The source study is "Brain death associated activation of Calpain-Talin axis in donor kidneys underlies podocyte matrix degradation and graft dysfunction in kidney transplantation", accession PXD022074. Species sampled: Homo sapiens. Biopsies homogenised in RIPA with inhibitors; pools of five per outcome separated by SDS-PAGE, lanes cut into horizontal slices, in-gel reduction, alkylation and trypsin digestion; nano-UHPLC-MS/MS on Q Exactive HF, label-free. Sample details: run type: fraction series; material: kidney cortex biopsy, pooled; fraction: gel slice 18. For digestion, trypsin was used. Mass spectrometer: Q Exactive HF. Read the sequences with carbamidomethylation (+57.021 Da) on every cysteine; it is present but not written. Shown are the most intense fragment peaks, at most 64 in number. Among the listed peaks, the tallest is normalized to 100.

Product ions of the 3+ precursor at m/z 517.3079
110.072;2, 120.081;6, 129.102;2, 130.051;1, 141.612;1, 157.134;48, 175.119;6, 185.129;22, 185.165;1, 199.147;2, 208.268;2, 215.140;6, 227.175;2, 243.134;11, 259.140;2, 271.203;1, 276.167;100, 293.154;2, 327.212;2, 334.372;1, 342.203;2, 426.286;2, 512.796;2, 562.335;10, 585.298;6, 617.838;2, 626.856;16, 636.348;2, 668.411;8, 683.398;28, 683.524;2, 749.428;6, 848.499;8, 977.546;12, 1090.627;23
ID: ALLEVLGRLPPDTR (confident)
Mass error: +2.0 ppm | Intensity explained: 77% | Bonds covered: 7 of 13 | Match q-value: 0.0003 | Protein match: Hydroxyacylglutathione hydrolase, mitochondrial (HAGH, Q16775) | Protein's organism: Homo sapiens | Precursor neutral mass: 1548.902 Da
Assignments: 175.119 y1 | 276.167 y2 | 585.298 y5 | 293.154 y5++ | 512.796 y9++ | 562.335 y10++ | 626.856 y11++ | 683.398 y12++ | 185.129 b2 | 259.140 y2-NH3 | 157.134 a2 | 215.140 internal LE-CO | 227.175 internal LL | 243.134 internal LE | 327.212 internal LGR | 342.203 internal LEV | 426.286 internal VLGR